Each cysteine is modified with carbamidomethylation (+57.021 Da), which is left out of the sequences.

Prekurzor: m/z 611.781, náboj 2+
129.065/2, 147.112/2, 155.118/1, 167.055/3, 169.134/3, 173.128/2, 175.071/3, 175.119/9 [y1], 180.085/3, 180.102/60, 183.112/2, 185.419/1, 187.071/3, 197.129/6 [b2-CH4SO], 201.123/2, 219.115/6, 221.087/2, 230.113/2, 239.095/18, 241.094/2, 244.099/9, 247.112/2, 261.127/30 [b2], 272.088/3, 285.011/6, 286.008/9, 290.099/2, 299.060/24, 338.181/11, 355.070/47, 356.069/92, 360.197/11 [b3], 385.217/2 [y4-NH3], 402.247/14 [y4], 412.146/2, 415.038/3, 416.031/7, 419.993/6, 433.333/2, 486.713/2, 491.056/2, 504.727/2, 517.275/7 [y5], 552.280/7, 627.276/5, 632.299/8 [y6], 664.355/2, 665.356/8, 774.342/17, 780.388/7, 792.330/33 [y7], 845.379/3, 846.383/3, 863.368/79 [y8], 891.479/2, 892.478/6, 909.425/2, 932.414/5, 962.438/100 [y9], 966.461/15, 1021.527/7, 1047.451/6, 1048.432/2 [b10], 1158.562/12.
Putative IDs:
1. LM[+15.9949]VACDDGAVR: 0.99
PTMs: oxidation on M2 | Chemical formula: C48H83N15O18S2 | Calculated mass: 1221.5482 Da | Matched intensity: 40% | Bond coverage: 7 of 10 | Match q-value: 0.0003 | Protein match: Coronin (LOC113491793, A0A7E5V8Z5) | Location: 881-891 | Organism: Trichoplusia ni

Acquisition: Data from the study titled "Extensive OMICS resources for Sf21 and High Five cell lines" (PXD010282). The study covers Spodoptera frugiperda and Trichoplusia ni. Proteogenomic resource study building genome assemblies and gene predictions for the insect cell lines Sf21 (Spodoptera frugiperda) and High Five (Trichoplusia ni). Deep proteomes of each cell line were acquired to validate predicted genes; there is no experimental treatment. Sample details: strain: High Five; material: cells; extract: tryptic peptides, high pH reversed-phase prefractionated; method: MaxQuant Andromeda peak list, HCD FTMS. The protease here was trypsin. Fragment peaks have been charge-reduced to 1+ wherever their charge could be determined.